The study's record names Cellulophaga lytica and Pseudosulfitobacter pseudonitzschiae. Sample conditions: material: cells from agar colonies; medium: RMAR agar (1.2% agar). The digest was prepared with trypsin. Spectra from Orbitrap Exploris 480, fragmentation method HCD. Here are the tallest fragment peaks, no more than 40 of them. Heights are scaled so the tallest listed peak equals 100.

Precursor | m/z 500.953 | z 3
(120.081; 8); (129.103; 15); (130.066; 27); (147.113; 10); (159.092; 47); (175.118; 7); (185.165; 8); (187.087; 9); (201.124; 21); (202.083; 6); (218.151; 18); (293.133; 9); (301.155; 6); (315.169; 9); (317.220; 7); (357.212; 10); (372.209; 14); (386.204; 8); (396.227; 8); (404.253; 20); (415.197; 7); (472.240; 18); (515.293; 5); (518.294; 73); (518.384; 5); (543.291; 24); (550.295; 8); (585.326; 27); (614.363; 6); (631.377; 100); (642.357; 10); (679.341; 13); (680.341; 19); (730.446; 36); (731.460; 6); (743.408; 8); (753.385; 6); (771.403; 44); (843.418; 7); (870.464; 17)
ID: DLKDLWVINSVAK (prob. 99%)
Elemental formula: C69H113N17O20 | Share of listed intensity explained: 76% | Bonds covered: 10 of 12 | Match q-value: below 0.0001 | Taxon: Cellulophaga lytica | Residues the ladder does not order: D1-K3
Peak labels: 147.113 [y1 +K], 218.151 [y2 +A], 317.220 [y3 +V], 404.253 [y4 +S], 518.294 [y5 +N], 631.377 [y6 +I], 730.446 [y7 +V], 357.212 [b3 +DLK], 472.240 [b4 +D], 585.326 [b5 +L], 771.403 [b6 +W], 386.204 [b6^2], 870.464 [b7 +V], 642.357 [b11^2], 129.103 [y1-H2O], 753.385 [b6-H2O], 201.124 [a2], 743.408 [a6], 202.083 [int. NS], 315.169 [int. INS], 415.197 [int. DLW], 543.291 [int. KDLW], 159.092 [imm. W]